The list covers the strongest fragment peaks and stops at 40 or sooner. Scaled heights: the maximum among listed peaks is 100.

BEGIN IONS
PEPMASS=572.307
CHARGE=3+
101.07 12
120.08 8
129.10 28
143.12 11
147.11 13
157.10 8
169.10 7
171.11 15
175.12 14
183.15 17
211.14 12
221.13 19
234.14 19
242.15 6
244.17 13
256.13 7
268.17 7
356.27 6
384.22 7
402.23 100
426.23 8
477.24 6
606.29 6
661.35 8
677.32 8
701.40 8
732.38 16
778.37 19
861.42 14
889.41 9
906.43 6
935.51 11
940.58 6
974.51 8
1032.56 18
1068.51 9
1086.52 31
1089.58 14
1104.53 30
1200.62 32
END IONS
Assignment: KKVPDQLQTAEGWSK
Match confidence: secure, 99%
PTMs: none
Formula: C76H123N21O24
Explained intensity: 25%
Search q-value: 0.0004
Neutral mass: 1713.899 Da
Residues the ladder does not order: P4-L7, G12-W13
Peak annotations: immonium Q = 101.07, b2^2+ = 129.10, y1 = 147.11, y2 = 234.14, b3 = 356.27, y4 = 477.24, y5 = 606.29, y6 = 677.32, b13-H2O^2+ = 732.38, y7 = 778.37, y8-NH3 = 889.41, y8 = 906.43

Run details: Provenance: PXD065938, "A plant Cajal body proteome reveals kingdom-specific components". Source organism: Nicotiana benthamiana. Conditions of this sample: material: leaf nuclear fractions and isolated Cajal bodies; extract: fluorescence-activated sorted nuclei and particles, crosslink reversed; method: label-free, Orbitrap Exploris 480, top20 HCD; pooled peak list. The digest was prepared with trypsin. Where isotope peaks gave a fragment's charge, it was converted to its singly charged m/z.